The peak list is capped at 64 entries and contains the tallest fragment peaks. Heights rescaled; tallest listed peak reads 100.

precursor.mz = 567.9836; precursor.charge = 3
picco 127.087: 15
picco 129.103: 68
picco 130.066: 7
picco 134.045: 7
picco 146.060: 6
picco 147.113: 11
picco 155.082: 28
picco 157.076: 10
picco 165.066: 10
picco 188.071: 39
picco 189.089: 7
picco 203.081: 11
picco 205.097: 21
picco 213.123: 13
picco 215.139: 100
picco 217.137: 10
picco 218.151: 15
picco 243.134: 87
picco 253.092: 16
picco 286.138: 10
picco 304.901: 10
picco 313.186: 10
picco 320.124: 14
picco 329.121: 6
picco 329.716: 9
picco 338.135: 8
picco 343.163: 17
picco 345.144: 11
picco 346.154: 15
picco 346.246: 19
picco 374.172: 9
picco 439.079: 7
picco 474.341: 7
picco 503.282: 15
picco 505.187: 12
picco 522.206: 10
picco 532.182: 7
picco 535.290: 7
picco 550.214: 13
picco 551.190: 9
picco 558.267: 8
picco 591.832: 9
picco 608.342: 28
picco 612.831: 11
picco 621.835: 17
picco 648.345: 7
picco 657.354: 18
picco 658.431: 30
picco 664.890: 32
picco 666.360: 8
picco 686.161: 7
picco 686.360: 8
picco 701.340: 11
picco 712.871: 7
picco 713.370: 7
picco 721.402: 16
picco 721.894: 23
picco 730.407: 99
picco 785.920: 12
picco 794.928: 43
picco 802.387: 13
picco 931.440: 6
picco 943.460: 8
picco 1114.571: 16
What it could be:
- LEMIGRNETPSKKAK	0.99
Modified residues: none; Molecular formula: C72H128N22O23S; Theoretical neutral mass: 1700.9243 Da; Precursor mass error: +2.7 ppm; Bond coverage: 10 of 14; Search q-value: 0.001; From protein: Myofilin (HERILL_LOCUS15006, A0A7R8V4S6); Position in protein: 6-20; Measured neutral mass: 1700.929 Da; Residues the ladder does not order: G5-E8, P10-S11
Peak annotations:
m/z 147.11: y(1)
m/z 218.15: y(2)
m/z 346.25: y(3)
m/z 474.34: y(4)
m/z 658.43: y(6)
m/z 329.72: y(6) 2+
m/z 608.34: y(11) 2+
m/z 664.89: y(12) 2+
m/z 730.41: y(13) 2+
m/z 794.93: y(14) 2+
m/z 243.13: b(2)
m/z 374.17: b(3)
m/z 943.46: b(8)
m/z 129.10: y(1)-H2O
m/z 721.40: y(13)-H2O 2+
m/z 721.89: y(13)-NH3 2+
m/z 785.92: y(14)-H2O 2+
m/z 215.14: a(2)
m/z 286.14: TPS internal
m/z 313.19: PSK internal
m/z 345.14: NET internal

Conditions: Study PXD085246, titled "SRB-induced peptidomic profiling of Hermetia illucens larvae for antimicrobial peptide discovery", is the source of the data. The biological material was derived from Hermetia illucens. No protease was used to prepare these peptides. Instrument used: Q Exactive HF-X. Fragmentation used: HCD.